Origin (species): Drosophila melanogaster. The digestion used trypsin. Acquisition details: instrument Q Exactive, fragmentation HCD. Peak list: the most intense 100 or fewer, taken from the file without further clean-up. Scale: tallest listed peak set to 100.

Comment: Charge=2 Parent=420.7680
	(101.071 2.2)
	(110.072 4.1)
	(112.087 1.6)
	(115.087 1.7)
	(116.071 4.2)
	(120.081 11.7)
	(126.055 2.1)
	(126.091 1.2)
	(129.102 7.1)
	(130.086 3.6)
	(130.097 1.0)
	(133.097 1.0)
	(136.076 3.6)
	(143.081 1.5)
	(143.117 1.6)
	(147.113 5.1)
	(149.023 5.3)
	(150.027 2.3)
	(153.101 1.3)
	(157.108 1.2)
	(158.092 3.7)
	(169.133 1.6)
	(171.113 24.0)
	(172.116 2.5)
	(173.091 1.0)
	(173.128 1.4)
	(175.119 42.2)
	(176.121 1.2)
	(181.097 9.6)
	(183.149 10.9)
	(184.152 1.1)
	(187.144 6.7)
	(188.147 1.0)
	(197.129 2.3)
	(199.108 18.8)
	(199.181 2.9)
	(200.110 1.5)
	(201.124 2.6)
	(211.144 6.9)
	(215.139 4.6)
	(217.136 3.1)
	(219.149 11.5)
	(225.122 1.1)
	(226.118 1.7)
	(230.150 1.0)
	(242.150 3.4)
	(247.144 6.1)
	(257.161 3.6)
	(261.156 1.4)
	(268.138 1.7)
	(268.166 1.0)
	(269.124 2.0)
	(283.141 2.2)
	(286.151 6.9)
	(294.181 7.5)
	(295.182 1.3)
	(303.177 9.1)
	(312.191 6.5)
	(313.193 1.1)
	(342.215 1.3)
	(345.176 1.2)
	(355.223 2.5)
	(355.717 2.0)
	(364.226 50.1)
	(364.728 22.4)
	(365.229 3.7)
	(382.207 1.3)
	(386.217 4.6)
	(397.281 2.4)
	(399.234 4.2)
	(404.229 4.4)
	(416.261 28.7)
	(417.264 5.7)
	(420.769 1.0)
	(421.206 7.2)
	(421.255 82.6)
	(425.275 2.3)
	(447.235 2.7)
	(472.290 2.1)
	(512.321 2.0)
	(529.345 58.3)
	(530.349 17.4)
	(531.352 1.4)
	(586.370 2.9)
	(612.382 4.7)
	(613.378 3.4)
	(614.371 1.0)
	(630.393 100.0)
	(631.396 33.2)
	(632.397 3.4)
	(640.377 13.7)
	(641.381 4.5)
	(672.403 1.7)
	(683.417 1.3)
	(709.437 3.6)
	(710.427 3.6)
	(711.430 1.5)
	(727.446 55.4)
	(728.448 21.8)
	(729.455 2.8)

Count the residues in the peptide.
Number of residues: 7.

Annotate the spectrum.
175.119 is y1 | 303.177 is y2 | 416.261 is y3 | 529.345 is y4 | 630.393 is y5 | 727.446 is y6 | 364.226 is y6^2+ | 211.144 is b2 | 312.191 is b3 | 425.275 is b4 | 157.108 is y1-18 | 158.092 is y1-17 | 286.151 is y2-17 | 399.234 is y3-17 | 512.321 is y4-17 | 612.382 is y5-18 | 709.437 is y6-18 | 355.223 is y6-18^2+ | 355.717 is y6-17^2+ | 294.181 is b3-18 | 183.149 is a2 | 397.281 is a4 | 420.769 is precursor^2+ | 171.113 is PT-28 internal | 181.097 is PT-18 internal | 187.144 is TL-28 internal | 197.129 is TL-18 internal | 199.108 is PT internal | 215.139 is TL internal | 242.150 is LQ internal | 101.071 is immonium Q | 112.087 is immonium R-17 | 172.116 is PT-28 internal 13C | 176.121 is y1 13C | 184.152 is a2 13C | 188.147 is TL-28 internal 13C | 200.110 is PT internal 13C | 295.182 is b3-18 13C | 313.193 is b3 13C | 364.728 is y6^2+ 13C | 365.229 is y6^2+ 13C2 | 417.264 is y3 13C | 530.349 is y4 13C | 531.352 is y4 13C2 | 631.396 is y5 13C | 632.397 is y5 13C2 | 728.448 is y6 13C | 729.455 is y6 13C2

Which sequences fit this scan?
IPTLLQR
Estimated confidence: 99%

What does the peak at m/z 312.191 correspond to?
The identity of the m/z 312.191 peak is b3: the first 3 residues (IPT), charge 1+.